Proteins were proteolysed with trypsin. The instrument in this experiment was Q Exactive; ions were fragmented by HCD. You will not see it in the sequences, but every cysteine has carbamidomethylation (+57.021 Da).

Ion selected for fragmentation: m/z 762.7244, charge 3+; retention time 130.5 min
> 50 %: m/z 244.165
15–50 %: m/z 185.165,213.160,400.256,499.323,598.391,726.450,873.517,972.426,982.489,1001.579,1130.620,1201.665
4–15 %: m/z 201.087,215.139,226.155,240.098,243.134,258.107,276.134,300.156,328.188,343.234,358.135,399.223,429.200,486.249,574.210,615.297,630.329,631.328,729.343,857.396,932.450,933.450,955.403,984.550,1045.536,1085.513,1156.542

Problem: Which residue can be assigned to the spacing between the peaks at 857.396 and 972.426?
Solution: It works out to 115.030, which fits aspartate (D) (residue mass 115.027).

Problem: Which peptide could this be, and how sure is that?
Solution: VIDASENQDLAEQFQVVGVPK, probability 0.99

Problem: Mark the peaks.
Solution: 185.165 (a2); 201.087 (internal AE); 213.160 (b2); 226.155 (y2-H2O); 240.098 (internal EQ-H2O); 244.165 (y2); 258.107 (internal EQ); 276.134 (internal QF); 300.156 (internal IDA); 328.188 (b3); 343.234 (y3); 358.135 (internal NQD); 399.223 (b4); 400.256 (y4); 429.200 (internal DLAE); 486.249 (b5); 499.323 (y5); 598.391 (y6); 615.297 (b6); 726.450 (y7); 729.343 (b7); 857.396 (b8); 873.517 (y8); 955.403 (b9-NH3); 972.426 (b9); 984.550 (y9-NH3); 1001.579 (y9); 1085.513 (b10); 1130.620 (y10); 1156.542 (b11); 1201.665 (y11)

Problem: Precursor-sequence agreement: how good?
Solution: Calculated m/z 762.7253 implies an error of -1.1 ppm.

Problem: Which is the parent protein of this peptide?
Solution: Glutaredoxin-like protein (gua, O66753), residues 172 to 192.

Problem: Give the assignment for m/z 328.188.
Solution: The ion observed at m/z 328.188 is b3. It represents the first 3 residues (VID), charge 1+.

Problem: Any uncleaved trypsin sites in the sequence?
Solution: Missed sites: 0.